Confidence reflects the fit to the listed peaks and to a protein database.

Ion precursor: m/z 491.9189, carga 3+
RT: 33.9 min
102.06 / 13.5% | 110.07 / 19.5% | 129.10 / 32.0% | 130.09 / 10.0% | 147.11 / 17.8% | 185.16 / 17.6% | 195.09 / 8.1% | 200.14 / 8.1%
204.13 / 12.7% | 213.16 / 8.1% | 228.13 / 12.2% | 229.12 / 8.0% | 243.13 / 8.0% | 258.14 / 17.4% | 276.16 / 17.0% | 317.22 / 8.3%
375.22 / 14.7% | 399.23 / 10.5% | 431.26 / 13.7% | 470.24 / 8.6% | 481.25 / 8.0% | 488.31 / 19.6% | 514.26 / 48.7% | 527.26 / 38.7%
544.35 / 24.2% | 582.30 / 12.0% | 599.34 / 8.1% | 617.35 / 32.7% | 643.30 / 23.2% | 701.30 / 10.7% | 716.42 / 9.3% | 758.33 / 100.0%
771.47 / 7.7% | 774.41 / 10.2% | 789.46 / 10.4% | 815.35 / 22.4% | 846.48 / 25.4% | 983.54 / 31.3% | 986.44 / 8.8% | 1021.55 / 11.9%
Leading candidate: RLEDEDVELVEK (confident)
Chemical formula: C62H104N16O25
Calculated monoisotopic mass: 1472.7359 Da
Explained intensity: 58%
Bonds covered: 9 of 11
Taxon: Candida albicans
Annotation: 147.11 y1, 276.16 y2, 375.22 y3, 488.31 y4, 617.35 y5, 716.42 y6, 399.23 b3, 514.26 b4, 643.30 b5, 758.33 b6, 986.44 b8, 129.10 y1-H2O, 130.09 y1-NH3, 258.14 y2-H2O, 599.34 y5-H2O, 185.16 internal LV-CO, 213.16 internal LV, 229.12 internal VE, 243.13 internal LE, 102.06 imm E

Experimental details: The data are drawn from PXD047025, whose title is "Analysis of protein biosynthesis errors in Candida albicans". Taxon: Candida albicans. Conditions of this sample: strain: T0; genotype: wild type; material: cells; medium: YPD; time: exponential phase (OD 1.0-1.5). The protease used was trypsin. Instrument = Q Exactive.